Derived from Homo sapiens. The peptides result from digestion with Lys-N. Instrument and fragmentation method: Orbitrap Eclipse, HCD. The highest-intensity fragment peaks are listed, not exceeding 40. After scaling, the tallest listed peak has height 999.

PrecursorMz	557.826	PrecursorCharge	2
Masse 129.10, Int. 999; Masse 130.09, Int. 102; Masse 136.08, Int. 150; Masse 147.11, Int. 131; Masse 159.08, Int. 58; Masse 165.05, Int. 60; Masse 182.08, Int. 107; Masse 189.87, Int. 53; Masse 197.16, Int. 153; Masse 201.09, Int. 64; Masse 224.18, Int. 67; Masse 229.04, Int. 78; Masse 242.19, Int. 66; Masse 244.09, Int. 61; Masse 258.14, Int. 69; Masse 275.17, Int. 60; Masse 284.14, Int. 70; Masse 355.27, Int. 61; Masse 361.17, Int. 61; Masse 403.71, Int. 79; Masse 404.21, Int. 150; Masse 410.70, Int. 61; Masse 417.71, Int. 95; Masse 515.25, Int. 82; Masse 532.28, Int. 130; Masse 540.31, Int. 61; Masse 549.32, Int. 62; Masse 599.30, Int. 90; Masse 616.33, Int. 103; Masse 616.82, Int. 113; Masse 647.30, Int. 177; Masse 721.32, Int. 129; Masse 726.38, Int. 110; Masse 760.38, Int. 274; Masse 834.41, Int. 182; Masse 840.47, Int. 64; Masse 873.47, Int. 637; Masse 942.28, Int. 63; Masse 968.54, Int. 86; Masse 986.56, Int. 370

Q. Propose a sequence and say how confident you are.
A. KLLLDQEQK
Confidence: confident

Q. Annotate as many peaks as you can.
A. 147.11: y1, 275.17: y2, 404.21: y3, 532.28: y4, 647.30: y5, 760.38: y6, 873.47: y7, 986.56: y8, 242.19: b2, 355.27: b3, 840.47: b7, 968.54: b8, 129.10: y1-H2O, 130.09: y1-NH3, 258.14: y2-NH3, 515.25: y4-NH3, 224.18: b2-H2O, 549.32: parent-NH3^2, 244.09: int DQ

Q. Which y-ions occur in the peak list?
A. y1, y2, y3, y4, y5, y6, y7 and y8.

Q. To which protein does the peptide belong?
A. DnaJ homolog subfamily C member 8 (DNAJC8, O75937), residues 108 to 116.